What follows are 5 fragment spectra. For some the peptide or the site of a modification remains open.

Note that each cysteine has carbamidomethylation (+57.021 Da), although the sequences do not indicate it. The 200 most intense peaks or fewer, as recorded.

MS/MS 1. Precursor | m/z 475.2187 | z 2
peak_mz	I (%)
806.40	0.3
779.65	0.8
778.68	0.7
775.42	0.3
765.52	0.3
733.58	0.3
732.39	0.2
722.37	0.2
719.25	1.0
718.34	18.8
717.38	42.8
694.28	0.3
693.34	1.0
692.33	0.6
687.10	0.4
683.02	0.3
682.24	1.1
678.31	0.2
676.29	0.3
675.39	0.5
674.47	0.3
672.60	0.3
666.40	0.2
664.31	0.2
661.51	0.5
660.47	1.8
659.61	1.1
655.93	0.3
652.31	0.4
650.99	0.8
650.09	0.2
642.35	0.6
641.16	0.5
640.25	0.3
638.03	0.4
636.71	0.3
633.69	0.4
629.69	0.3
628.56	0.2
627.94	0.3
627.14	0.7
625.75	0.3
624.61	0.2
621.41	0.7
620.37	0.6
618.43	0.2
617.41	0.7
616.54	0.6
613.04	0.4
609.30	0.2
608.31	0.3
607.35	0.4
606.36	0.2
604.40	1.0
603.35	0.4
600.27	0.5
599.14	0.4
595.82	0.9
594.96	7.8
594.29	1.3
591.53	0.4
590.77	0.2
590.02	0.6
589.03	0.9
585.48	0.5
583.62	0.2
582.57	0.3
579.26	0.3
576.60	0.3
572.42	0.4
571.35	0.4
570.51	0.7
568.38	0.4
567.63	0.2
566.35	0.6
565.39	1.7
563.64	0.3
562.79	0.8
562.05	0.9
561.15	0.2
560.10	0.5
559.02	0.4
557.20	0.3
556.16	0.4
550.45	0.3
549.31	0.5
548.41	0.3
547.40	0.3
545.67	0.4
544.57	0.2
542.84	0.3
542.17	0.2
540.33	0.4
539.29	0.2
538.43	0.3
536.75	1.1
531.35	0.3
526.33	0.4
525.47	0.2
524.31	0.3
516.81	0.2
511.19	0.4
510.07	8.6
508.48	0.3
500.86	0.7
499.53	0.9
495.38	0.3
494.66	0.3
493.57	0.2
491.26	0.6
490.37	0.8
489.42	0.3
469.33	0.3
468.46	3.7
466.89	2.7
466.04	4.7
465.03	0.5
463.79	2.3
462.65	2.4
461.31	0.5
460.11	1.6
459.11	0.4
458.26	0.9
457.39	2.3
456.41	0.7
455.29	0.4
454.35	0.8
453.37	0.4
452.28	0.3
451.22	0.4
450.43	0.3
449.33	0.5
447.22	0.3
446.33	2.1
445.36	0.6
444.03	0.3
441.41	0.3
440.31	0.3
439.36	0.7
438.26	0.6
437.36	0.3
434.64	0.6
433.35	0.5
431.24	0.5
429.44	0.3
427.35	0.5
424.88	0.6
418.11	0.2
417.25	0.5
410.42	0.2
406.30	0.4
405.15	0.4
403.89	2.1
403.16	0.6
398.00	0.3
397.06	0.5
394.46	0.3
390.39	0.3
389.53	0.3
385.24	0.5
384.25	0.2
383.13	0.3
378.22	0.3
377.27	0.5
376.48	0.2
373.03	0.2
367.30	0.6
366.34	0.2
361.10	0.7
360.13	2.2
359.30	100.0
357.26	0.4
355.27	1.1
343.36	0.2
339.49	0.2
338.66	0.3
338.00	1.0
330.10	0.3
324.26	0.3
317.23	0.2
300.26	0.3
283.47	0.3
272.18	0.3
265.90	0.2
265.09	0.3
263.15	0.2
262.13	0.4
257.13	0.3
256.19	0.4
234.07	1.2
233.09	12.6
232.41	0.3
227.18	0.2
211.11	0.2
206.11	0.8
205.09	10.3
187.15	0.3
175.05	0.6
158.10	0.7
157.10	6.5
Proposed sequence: TMPCVWR
Assignment confidence: speculative, 25%
Lower-ranked matches: none in contention
Observed mass: 948.423 Da
Peaks accounted for: y(5)+ at 717.38 | y(5)++ at 359.30 | b(2)+ at 233.09 | y(1)-H2O+ at 157.10 | a(2)+ at 205.09 | y(5)+ M+1 at 718.34

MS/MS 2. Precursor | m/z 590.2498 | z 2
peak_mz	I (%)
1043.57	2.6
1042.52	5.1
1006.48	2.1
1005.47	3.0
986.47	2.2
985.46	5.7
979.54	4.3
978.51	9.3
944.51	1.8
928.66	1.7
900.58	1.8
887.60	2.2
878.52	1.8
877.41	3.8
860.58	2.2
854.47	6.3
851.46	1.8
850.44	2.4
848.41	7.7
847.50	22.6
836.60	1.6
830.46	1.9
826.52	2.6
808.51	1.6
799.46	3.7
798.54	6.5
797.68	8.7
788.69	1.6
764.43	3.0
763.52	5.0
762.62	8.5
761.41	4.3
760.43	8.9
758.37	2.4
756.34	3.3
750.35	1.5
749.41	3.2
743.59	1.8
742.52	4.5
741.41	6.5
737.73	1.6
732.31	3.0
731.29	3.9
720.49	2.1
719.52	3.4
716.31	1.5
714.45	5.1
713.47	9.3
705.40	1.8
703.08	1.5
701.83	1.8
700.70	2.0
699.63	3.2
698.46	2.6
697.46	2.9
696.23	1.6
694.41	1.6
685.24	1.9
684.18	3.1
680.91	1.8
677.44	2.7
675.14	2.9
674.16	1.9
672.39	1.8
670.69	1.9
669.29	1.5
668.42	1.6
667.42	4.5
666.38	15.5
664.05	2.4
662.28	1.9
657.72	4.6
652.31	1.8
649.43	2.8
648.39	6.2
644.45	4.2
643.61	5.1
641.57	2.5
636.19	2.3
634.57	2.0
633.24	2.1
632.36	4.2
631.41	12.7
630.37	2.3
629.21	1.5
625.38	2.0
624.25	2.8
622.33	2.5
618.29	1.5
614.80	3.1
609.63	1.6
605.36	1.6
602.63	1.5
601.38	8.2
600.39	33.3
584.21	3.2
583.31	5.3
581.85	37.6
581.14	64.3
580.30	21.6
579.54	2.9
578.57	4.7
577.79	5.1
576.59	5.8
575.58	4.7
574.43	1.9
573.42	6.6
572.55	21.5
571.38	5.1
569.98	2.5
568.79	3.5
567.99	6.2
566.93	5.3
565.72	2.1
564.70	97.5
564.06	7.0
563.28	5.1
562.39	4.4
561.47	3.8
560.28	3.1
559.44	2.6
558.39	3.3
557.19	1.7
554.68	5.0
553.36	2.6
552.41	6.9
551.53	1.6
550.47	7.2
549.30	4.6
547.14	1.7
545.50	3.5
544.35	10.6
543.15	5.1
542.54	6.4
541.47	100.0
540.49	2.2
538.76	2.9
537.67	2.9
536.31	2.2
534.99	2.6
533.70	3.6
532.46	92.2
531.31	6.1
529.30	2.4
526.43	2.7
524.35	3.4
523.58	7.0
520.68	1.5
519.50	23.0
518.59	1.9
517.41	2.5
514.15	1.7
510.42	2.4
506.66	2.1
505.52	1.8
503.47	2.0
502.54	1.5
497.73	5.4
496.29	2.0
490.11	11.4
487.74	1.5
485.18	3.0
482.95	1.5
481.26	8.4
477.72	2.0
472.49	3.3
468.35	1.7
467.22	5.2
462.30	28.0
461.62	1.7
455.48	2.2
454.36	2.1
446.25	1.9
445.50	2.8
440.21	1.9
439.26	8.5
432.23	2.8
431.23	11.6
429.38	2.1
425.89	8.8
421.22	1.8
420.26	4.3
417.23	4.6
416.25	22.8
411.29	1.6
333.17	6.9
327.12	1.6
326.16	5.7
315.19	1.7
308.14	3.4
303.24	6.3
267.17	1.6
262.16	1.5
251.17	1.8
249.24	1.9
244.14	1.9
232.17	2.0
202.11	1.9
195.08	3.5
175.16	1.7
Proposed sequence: no peptide assigned
Observed mass: 1178.485 Da

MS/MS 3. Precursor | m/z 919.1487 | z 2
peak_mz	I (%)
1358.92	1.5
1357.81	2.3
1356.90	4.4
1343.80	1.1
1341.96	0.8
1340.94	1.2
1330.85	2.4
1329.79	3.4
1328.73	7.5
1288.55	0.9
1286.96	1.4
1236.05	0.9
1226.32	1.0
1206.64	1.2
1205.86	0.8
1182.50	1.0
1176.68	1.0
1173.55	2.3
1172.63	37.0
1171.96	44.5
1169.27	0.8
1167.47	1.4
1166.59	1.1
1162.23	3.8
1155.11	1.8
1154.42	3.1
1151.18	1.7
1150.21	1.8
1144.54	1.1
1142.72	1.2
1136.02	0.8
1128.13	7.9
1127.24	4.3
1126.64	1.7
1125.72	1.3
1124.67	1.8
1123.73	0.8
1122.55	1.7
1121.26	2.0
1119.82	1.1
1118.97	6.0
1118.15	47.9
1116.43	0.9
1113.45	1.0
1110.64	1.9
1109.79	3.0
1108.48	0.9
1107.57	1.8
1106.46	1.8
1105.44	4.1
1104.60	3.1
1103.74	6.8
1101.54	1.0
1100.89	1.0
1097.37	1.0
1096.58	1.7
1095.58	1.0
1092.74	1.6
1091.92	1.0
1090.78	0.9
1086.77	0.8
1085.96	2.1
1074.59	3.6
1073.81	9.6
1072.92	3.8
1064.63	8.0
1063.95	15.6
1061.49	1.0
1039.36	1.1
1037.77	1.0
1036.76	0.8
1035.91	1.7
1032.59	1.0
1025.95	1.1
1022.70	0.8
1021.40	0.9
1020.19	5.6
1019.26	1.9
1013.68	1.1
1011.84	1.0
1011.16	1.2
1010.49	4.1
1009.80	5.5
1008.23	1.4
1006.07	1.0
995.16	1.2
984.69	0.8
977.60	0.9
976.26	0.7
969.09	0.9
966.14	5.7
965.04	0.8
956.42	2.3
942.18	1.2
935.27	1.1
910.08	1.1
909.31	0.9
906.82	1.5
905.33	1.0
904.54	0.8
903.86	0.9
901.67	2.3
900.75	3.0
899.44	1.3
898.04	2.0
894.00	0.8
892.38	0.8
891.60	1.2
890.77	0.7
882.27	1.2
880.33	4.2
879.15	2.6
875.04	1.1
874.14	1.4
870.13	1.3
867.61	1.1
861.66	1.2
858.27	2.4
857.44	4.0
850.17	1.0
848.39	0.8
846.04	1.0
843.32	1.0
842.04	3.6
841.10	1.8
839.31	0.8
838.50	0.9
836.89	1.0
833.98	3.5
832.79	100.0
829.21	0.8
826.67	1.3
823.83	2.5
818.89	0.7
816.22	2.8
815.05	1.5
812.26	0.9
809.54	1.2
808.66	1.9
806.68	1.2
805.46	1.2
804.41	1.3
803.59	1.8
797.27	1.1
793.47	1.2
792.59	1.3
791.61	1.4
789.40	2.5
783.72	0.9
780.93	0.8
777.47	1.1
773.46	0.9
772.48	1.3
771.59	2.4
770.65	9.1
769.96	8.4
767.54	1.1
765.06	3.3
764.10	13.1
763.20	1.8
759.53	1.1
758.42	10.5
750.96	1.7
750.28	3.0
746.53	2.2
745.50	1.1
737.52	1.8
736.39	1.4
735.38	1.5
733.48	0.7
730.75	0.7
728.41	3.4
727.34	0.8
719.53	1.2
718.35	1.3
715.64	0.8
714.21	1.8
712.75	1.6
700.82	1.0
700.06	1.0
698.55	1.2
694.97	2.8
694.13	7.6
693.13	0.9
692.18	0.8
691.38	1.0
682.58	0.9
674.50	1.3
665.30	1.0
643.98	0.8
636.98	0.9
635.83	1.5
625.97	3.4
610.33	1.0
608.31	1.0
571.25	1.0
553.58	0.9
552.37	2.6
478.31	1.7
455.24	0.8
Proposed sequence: none found
Observed mass: 1836.283 Da

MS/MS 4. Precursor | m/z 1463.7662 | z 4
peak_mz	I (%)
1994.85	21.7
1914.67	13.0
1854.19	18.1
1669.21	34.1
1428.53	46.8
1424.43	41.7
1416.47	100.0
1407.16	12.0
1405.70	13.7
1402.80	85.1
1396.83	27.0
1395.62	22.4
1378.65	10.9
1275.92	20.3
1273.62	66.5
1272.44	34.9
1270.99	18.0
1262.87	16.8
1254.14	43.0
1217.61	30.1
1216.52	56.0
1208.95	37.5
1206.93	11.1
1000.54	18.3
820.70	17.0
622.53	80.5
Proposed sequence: unassigned
Observed mass: 5851.036 Da

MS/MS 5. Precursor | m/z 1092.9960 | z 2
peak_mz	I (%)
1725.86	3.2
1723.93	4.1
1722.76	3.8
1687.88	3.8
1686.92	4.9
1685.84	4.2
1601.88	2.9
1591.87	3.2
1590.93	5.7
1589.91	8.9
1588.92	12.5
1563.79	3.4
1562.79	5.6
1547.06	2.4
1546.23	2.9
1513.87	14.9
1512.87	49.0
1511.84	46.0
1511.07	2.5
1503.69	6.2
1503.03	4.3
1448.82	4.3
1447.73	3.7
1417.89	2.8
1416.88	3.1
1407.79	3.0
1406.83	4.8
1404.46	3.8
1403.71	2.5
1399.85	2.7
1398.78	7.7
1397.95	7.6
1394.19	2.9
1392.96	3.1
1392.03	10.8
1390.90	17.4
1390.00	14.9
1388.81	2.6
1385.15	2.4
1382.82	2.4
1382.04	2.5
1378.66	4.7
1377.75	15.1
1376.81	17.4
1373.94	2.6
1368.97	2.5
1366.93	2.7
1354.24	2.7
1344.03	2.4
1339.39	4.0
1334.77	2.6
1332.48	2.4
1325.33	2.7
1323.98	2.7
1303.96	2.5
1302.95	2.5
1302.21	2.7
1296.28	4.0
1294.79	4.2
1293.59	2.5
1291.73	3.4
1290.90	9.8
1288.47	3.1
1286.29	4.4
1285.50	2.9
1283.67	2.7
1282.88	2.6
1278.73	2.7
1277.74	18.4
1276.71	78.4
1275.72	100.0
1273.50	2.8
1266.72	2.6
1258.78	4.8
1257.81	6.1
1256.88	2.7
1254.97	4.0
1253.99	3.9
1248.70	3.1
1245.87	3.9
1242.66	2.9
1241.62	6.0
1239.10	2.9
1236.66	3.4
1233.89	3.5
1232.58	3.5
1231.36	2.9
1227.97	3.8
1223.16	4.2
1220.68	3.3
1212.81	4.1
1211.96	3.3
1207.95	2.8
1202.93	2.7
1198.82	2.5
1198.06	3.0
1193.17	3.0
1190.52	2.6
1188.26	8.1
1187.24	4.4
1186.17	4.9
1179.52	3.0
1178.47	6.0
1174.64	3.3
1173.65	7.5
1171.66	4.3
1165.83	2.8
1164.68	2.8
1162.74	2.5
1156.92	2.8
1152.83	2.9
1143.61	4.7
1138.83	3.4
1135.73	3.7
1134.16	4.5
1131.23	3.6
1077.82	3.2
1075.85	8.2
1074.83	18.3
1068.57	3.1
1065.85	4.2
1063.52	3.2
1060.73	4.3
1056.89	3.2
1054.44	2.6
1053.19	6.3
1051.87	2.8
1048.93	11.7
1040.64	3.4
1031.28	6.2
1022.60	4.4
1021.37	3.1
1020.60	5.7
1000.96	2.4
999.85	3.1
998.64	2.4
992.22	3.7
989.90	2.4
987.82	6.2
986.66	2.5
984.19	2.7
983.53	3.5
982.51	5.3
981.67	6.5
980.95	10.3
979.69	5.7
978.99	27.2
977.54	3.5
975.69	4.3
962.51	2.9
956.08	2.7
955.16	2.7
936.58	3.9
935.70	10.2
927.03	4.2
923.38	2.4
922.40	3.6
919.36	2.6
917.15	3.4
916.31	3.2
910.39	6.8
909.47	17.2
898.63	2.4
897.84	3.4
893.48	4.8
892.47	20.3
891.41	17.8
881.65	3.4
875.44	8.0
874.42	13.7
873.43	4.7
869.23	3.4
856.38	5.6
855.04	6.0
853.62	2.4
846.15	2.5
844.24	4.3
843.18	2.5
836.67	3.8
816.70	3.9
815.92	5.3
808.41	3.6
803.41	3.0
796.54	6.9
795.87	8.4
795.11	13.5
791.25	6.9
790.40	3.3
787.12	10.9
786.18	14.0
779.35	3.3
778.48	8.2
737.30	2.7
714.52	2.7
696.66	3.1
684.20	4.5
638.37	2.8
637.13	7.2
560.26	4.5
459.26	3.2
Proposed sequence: no confident match
Observed mass: 2183.977 Da

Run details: organism=Chlamydomonas reinhardtii. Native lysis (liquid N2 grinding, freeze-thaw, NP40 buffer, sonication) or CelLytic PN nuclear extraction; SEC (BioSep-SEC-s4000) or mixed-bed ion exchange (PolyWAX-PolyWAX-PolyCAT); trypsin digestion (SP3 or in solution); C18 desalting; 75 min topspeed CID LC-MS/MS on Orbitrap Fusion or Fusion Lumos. The digestion used trypsin. Fragment m/z values are accurate only to about 0.5.